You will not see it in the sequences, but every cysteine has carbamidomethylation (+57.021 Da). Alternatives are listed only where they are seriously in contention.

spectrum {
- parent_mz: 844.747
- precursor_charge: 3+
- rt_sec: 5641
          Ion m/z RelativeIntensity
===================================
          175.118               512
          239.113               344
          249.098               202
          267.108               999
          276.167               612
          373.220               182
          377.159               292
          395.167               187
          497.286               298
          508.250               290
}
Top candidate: HEQIITLEAEVADM[Oxidation]VERFETR 90%
Modified residues: oxidation on M14
Chemical formula: C108H174N30O38S
Theoretical neutral mass: 2531.2326 Da
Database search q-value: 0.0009
Residues the ladder does not order: H1-E2, I5-E19
Labelled peaks: 267.108 is b2; 276.167 is y2; 175.118 is y1; 239.113 is a2; 377.159 is b3-H2O; 508.250 is b4; 249.098 is b2-H2O; 395.167 is b3

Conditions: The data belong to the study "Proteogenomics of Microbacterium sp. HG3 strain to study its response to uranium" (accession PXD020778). The origin of the sample is Microbacterium sp. Sample details: strain: HG3. Enzyme used for proteolysis: trypsin. Instrument used: Q Exactive HF.